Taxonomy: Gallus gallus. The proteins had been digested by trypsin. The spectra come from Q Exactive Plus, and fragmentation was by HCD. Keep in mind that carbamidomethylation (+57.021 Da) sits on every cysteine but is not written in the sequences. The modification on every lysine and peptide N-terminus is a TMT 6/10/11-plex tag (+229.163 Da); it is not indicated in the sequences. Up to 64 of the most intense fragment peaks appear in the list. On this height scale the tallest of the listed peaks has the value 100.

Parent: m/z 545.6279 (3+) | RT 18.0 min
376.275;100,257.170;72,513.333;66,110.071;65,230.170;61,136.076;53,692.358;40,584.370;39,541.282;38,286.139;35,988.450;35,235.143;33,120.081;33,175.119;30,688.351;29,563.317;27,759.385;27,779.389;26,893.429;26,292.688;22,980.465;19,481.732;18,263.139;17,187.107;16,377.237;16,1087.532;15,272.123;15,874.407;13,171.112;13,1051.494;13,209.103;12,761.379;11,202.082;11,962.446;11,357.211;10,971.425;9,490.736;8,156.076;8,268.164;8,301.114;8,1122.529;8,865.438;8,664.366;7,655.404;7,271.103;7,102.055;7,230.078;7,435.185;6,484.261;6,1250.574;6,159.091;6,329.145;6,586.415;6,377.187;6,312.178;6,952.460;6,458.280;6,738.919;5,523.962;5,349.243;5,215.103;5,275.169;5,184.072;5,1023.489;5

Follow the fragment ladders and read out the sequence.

At charge 3+, a precursor m/z of 545.6279 gives a neutral mass of 1633.862 Da.

y fragments, read from the C-terminus, starting with one water and one proton (19.018):
y1 376.275: +357.257 = K(+229.16)
y2 513.333: +137.058 = H
y3 584.370: +71.037 = A
y4 655.404: +71.034 = A
Subtract the last y ion from the whole peptide (MH+): 979.47 = a gap, left open

b series, read from the N-terminus, beginning at a proton (1.007):
b1 377.237: +376.230 = F with the terminal +229.16
b2 563.317: +186.080 = W
b3 692.358: +129.041 = E
b4 779.389: +87.031 = S
b5 893.429: +114.040 = N
b6 980.465: +87.036 = S
b7 1051.494: +71.029 = A
b8 1122.529: +71.035 = A
From the last b ion to the whole peptide (MH+, less water): 494.33 = a gap that may be H + K(+229.16) (this step gives no order)

Spectrum assigned to FWESNSAAHK (calc. 1633.862 Da).

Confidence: 99%
Peak labels: 376.28: y1; 513.33: y2; 257.17: y2²⁺; 584.37: y3; 292.69: y3²⁺; 655.40: y4; 377.24: b1; 563.32: b2; 692.36: b3; 779.39: b4; 893.43: b5; 980.47: b6; 1051.49: b7; 1122.53: b8; 761.38: b4-H2O; 962.45: b6-H2O; 349.24: a1; 664.37: a3; 865.44: a5; 184.07: internal-SN-H2O; 202.08: internal-SN; 209.10: internal-AH; 102.06: imm. E; 110.07: imm. H; 120.08: imm. F; 159.09: imm. W; 230.17: intact tag